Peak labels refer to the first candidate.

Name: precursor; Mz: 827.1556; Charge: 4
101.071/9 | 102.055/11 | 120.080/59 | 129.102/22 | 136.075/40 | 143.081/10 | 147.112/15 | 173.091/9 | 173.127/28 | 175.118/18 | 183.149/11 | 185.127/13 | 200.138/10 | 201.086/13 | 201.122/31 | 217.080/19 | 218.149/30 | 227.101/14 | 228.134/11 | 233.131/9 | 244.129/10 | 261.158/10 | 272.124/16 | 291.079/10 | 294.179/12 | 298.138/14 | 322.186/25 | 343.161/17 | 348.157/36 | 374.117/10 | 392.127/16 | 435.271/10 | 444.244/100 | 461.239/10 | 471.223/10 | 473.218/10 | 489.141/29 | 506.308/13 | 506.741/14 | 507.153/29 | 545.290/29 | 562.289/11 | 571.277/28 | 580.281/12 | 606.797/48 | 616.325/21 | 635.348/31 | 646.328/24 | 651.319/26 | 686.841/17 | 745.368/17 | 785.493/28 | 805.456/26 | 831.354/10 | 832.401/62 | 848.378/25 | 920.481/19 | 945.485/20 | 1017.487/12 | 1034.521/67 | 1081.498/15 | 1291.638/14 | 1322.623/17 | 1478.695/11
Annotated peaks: E immonium 102.055 | F immonium 120.080 | y1-H2O 129.102 | y1 147.112 | a2 173.127 | y2-H2O 200.138 | b2 201.122 | y2 218.149 | internal AGV 228.134 | internal TAA 244.129 | internal AAE 272.124 | internal PEA 298.138 | internal AAEA 343.161 | b3 348.157 | y4 444.244 | b4 461.239 | y5 545.290 | b5 562.289 | y6 616.325 | y7 745.368 | b8-NH3 831.354 | y8 832.401 | b8 848.378 | y9 945.485 | y14 1478.695
Shortlist: {"TVM(ox)ITGDNPLTAAAIAAEAGVDDFLSEATPEAK": "90%"}
Modified residues: oxidation on M3
Molecular formula: C142H229N35O53S
Precursor mass error: -2.7 ppm
Explained intensity: 46%
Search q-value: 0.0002

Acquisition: Enzyme used for proteolysis: trypsin. Instrument = Q Exactive HF; fragmentation = HCD.